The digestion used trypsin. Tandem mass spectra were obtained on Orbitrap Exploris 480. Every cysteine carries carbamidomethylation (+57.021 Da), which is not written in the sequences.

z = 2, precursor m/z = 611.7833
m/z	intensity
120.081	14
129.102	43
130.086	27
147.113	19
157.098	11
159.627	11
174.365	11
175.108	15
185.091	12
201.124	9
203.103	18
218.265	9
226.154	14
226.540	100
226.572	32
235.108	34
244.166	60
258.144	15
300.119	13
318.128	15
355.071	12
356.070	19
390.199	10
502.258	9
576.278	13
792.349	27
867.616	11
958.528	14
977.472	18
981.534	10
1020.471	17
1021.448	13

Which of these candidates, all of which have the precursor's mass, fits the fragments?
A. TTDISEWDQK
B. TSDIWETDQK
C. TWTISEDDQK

The answer is TTDISEWDQK, option A.

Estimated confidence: 99%
Fragment annotation: y(1) +K (147.113); y(3) +DQ (390.199); y(4) +W (576.278); y(6) +SE (792.349); y(8) +DI (1020.471); b(2) +TT (203.103); b(3) +D (318.128); y(1)-H2O (129.102); y(1)-NH3 (130.086); y(2)-NH3 (258.144); b(2)-H2O (185.091); b(3)-H2O (300.119); a(2) (175.108)